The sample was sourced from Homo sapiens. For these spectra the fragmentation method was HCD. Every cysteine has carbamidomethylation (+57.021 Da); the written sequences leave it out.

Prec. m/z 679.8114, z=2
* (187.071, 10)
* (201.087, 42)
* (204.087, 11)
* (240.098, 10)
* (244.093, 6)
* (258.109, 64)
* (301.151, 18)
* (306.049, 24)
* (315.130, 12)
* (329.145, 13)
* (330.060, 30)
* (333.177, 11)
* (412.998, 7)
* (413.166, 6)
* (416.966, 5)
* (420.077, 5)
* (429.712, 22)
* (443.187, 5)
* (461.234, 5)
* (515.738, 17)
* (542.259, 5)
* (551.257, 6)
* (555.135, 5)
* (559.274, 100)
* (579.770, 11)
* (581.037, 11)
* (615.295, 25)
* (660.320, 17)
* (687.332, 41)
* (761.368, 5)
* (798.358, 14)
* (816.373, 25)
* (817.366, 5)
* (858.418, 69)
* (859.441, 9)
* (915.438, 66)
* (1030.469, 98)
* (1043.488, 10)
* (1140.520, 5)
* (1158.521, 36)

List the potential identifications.
AEGAN[Deamidated]GPTTPEADK
Estimated probability: 99%

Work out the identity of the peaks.
y3 at 333.177, y5 at 559.274, y6 at 660.320, y7 at 761.368, y8 at 858.418, y8 2+ at 429.712, y9 at 915.438, y10 at 1030.469, y10 2+ at 515.738, y11 2+ at 551.257, y12 at 1158.521, y12 2+ at 579.770, b2 at 201.087, b3 at 258.109, b4 at 329.145, y12-H2O at 1140.520, b3-H2O at 240.098, a4 at 301.151, int EG at 187.071, int GAN[Deamidated] at 244.093, int PEAD at 413.166

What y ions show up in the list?
y3, y5, y6, y7, y8, y9, y10, y11 and y12.

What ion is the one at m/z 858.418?
The peak at m/z 858.418 belongs to y8, i.e. the last 8 residues (PTTPEADK), charge 1+.

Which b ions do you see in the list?
b2, b3 and b4.